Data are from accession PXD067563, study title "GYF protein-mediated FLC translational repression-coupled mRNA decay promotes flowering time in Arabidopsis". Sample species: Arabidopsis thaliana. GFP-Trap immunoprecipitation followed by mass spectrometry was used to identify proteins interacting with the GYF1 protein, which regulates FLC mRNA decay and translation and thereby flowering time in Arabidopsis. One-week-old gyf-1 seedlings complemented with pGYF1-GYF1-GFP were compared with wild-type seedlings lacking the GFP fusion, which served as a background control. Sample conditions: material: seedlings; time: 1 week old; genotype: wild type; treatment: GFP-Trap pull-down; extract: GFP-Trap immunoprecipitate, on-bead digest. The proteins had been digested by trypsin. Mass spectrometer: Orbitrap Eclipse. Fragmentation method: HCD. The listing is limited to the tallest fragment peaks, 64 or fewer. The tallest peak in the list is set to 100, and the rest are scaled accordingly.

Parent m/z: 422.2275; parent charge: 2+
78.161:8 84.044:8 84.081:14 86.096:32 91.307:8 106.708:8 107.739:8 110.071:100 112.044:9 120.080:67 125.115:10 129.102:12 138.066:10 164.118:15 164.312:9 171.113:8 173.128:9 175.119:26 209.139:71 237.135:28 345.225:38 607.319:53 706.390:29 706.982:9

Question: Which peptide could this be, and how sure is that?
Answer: HVFDGLR 0.90

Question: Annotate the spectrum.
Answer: [(86.10, "imm(L/I)"), (110.07, "imm(H)"), (120.08, "imm(F)"), (171.11, "internal-GL"), (175.12, "y_1"), (209.14, "a_2"), (237.14, "b_2"), (345.23, "y_3"), (607.32, "y_5"), (706.39, "y_6")]